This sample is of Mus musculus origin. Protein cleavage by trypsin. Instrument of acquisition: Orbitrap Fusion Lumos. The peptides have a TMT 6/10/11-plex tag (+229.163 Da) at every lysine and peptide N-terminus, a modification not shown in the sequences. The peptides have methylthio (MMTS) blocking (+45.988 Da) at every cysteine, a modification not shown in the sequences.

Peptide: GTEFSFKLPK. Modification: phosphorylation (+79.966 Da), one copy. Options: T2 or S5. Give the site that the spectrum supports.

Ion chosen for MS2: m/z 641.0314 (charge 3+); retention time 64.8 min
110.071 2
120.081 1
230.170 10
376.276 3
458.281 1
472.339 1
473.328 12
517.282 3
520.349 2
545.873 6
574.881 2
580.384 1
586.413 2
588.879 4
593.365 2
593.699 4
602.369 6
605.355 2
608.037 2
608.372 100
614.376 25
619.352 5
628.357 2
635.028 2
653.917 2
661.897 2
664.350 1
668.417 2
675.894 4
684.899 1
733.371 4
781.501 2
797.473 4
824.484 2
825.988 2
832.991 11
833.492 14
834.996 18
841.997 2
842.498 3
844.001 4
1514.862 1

With the modification on S5 there is a fit to b3 at 517.282 and b4 at 664.350; with it on T2 there is not. Site: S5. Peptide: GTEFS(+79.97)FKLPK.

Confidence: 0.99
Fragment annotation: 608.372 is parent-H3PO4^3, 473.328 is y2, 230.170 is whole tag, 545.873 is y5^2, 619.352 is b7-H3PO4^2, 675.894 is b8-H3PO4^2, 733.371 is b5-H3PO4, 376.276 is y1, 517.282 is b3, 586.413 is y3, 653.917 is y7-H3PO4^2, 635.028 is parent-H2O^3, 580.384 is y6-H3PO4^2, 472.339 is y4^2, 664.350 is b4, 120.081 is imm F